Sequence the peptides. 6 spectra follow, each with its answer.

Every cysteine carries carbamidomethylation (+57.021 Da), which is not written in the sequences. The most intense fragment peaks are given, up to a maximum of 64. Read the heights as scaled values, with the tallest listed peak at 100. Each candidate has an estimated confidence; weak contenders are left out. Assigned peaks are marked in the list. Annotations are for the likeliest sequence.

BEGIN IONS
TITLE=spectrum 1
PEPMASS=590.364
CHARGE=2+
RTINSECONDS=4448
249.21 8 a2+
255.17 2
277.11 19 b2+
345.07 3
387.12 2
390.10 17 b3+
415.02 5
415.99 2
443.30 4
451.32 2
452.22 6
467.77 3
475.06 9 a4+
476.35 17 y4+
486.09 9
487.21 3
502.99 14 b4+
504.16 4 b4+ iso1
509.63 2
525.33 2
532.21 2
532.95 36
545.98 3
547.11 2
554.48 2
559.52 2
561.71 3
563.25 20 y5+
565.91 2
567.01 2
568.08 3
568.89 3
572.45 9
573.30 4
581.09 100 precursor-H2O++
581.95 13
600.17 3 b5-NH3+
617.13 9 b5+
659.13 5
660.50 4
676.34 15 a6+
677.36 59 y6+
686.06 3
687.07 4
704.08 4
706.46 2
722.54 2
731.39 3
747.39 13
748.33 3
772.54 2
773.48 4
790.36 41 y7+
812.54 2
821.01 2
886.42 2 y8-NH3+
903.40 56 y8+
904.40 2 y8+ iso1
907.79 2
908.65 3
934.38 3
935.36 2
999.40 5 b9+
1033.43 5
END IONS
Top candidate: LYLINSPVVR(+6.02)
Match confidence: 99%
Could also be: none
Monoisotopic mass: 1178.7119 Da
Organism: Mus musculus

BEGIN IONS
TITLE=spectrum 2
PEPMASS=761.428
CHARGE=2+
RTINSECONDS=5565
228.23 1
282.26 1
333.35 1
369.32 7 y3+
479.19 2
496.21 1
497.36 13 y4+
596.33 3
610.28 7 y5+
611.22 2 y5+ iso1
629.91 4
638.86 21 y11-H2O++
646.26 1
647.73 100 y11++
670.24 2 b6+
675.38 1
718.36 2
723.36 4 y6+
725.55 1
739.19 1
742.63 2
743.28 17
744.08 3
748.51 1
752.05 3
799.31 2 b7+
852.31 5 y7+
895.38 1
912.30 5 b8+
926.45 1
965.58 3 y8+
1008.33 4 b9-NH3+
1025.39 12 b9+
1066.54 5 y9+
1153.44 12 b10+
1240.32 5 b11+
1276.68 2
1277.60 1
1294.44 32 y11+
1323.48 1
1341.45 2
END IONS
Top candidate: NIPMTLELLQSTR(+6.02)
Match confidence: 99%
Could also be: none
Monoisotopic mass: 1520.8328 Da
Organism: Mus musculus

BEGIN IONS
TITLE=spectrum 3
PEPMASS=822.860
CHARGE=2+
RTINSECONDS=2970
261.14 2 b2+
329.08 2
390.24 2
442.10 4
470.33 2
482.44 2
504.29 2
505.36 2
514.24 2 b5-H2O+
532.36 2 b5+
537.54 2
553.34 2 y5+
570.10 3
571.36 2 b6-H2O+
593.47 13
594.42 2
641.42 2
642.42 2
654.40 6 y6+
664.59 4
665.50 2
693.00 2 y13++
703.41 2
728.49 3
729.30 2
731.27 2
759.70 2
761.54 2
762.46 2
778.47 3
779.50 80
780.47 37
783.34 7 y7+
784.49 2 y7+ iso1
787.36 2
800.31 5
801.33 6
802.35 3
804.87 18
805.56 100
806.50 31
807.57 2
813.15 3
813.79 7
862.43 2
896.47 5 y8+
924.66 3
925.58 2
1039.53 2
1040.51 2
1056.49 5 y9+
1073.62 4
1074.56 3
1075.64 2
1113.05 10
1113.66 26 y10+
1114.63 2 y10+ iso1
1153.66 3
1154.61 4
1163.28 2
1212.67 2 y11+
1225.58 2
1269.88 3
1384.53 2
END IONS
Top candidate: MEDGVGCLETAEEAK(+6.02)
Match confidence: 90%
Could also be: none
Monoisotopic mass: 1643.7114 Da
Organism: Mus musculus

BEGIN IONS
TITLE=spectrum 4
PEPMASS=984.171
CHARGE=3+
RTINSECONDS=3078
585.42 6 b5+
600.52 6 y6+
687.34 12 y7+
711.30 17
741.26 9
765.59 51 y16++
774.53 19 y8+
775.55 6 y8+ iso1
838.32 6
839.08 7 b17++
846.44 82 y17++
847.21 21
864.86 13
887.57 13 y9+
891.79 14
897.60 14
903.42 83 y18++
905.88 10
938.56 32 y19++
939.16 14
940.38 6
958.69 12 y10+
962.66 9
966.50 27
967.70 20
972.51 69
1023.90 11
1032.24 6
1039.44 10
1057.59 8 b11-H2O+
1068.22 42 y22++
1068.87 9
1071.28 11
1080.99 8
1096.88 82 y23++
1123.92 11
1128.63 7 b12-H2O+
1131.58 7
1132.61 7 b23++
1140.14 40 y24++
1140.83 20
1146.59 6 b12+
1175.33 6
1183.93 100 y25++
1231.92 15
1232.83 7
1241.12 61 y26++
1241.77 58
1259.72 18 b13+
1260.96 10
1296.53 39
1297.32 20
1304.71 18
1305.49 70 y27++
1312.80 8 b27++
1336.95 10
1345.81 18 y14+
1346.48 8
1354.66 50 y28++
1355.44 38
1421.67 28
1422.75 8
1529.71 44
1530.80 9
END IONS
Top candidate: IEVQDSSGGTTALR(+6.02)PSASTQALSSSVSSSK(+6.02)
Match confidence: 99%
Could also be: none
Monoisotopic mass: 2949.4930 Da
Organism: Mus musculus

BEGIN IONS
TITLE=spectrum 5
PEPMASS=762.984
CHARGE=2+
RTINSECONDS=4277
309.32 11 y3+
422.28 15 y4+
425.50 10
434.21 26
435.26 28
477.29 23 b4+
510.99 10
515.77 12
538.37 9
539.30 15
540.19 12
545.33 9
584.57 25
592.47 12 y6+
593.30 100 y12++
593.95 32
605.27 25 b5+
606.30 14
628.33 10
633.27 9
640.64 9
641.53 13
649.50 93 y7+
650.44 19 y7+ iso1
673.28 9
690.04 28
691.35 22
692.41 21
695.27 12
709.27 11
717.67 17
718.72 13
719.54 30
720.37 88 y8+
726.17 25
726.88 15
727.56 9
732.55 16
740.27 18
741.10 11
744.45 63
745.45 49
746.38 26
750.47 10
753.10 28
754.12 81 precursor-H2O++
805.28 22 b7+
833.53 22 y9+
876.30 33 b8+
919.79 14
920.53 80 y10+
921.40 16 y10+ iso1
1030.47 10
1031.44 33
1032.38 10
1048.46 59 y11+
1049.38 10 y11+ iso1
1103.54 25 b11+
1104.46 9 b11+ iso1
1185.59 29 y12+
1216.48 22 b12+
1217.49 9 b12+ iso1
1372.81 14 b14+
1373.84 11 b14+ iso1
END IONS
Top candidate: LLIHQSLAGGIIGVK(+6.02)
Match confidence: 99%
Could also be: none
Monoisotopic mass: 1523.9495 Da
Organism: Mus musculus

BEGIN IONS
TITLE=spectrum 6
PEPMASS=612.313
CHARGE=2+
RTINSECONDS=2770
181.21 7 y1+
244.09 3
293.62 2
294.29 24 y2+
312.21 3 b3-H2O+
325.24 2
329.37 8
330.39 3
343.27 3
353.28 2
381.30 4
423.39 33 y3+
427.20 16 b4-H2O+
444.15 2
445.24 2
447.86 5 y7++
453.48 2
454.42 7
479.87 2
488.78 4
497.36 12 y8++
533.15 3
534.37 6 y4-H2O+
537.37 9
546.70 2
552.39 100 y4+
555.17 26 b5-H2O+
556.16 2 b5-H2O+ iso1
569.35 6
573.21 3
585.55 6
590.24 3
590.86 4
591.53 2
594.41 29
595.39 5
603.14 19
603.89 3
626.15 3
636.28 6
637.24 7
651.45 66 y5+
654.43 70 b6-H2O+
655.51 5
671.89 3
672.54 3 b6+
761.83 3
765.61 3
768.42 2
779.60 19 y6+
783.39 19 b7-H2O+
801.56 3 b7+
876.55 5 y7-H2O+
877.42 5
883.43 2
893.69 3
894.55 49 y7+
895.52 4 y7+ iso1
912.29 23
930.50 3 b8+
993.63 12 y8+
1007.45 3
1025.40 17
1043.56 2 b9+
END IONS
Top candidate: ETVDQVEELR(+6.02)
Match confidence: 99%
Could also be: none
Monoisotopic mass: 1222.6137 Da
Organism: Mus musculus

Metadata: In terms of species, the sample is from Mus musculus. The protease used was trypsin. The mass spectrometer used for acquisition was LTQ Orbitrap. Expect fragment mass errors of up to 0.5 m/z.